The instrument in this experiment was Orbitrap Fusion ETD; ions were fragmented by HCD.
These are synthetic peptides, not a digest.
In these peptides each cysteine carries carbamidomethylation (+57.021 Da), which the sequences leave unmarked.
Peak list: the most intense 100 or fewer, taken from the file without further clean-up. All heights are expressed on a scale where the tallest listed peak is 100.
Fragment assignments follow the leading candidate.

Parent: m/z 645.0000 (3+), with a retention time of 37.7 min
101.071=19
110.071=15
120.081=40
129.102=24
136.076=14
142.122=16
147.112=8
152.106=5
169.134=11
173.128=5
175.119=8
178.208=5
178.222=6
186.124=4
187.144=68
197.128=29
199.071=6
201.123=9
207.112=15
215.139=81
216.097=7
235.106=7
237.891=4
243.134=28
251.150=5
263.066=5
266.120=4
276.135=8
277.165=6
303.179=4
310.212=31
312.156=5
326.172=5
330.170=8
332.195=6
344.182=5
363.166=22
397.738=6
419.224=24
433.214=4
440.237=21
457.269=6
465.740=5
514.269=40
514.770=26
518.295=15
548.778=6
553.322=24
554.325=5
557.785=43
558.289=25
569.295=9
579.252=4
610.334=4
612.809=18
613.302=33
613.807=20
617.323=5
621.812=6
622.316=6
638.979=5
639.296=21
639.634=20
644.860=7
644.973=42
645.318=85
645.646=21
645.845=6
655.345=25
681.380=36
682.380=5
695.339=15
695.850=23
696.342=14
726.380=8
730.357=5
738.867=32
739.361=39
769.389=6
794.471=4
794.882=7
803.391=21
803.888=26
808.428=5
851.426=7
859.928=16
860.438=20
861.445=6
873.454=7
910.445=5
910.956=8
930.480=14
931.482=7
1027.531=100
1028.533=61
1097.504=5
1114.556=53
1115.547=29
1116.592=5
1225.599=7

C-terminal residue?
K, that is, lysine.

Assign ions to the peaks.
- y10, 1027.53
- b2, 215.14
- a2, 187.14
- y10 iso1, 1028.53
- y11, 1114.56
- y11 2+, 557.79
- y10 2+, 514.27
- immonium F, 120.08
- y14 2+ iso1, 739.36
- y12-NH3 2+, 613.30
- y14 2+, 738.87
- b3-H2O, 310.21
- y11 iso1, 1115.55
- b2-H2O, 197.13
- int LE, 243.13
- y10 2+ iso1, 514.77
- y15 2+ iso1, 803.89
- y6, 655.35
- y11 2+ iso1, 558.29
- y1-H2O, 129.10
- y4, 419.22
- y13 2+ iso1, 695.85
- int SFQ, 363.17
- y15 2+, 803.39
- y16 2+ iso1, 860.44
- y12-NH3 2+ iso1, 613.81
- immonium Q, 101.07
- y12-H2O 2+, 612.81
- y16 2+, 859.93
- immonium H, 110.07
- y13 2+, 695.34
- int SF-CO, 207.11
- y5, 518.30
- y13 2+ iso2, 696.34
- y9, 930.48
- int FQ, 276.14
- y7, 726.38
- y1, 147.11
- int LES, 330.17
- y17 2+ iso1, 910.96
- y9 iso1, 931.48
- y16-NH3 2+, 851.43
- y12-NH3, 1225.60
- int SF, 235.11
- int QS, 216.10
- y15-NH3 2+, 794.88
- y8, 873.45
- y12 2+ iso1, 622.32
- y3, 332.20
- y11-H2O 2+, 548.78
- b4, 457.27
- y12 2+, 621.81
- int TLE, 344.18
- y17 2+, 910.45
- int LES-H2O, 312.16
- y14-NH3 2+, 730.36
- parent-H2O 3+, 638.98
- y9 2+, 465.74
- int TLE-H2O, 326.17

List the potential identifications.
LTLESFQSPGFAHVSGQK
Conf.: confident, 99%

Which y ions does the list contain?
y1, y3, y4, y5, y6, y7, y8, y9, y10, y11, y12, y13, y14, y15, y16 and y17.

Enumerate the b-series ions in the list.
b2 and b4.

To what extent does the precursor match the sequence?
Error +2.1 ppm vs. calculated m/z 644.9987.